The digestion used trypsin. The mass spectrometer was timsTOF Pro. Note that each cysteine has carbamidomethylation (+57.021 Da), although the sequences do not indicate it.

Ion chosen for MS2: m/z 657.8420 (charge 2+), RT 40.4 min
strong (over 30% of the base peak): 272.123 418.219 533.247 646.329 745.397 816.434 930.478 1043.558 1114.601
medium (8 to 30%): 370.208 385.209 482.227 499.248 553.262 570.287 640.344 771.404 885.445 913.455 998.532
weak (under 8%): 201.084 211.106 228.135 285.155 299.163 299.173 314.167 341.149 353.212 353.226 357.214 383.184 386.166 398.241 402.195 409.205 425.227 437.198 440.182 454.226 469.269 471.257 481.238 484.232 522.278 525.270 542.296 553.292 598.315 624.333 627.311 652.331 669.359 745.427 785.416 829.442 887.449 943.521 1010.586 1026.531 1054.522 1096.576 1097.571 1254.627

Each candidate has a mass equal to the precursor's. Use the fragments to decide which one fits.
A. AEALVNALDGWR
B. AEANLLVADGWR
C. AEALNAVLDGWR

Option C: AEALNAVLDGWR.

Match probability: 0.99
Annotation: 201.084 is b2, 228.135 is int LN, 272.123 is b3, 285.155 is int NAV, 299.173 is int ALN, 357.214 is a4, 370.208 is int ALNA, 385.209 is b4, 398.241 is int LNAV, 418.219 is y3, 471.257 is a5, 481.238 is b5-H2O, 482.227 is b5-NH3, 499.248 is b5, 522.278 is y9^2, 533.247 is y4, 542.296 is a6, 553.262 is b6-NH3, 570.287 is b6, 646.329 is y5, 652.331 is b7-NH3, 669.359 is b7, 745.397 is y6, 816.434 is y7, 913.455 is y8-NH3, 930.478 is y8, 1026.531 is y9-NH3, 1043.558 is y9, 1096.576 is y10-H2O, 1097.571 is y10-NH3, 1114.601 is y10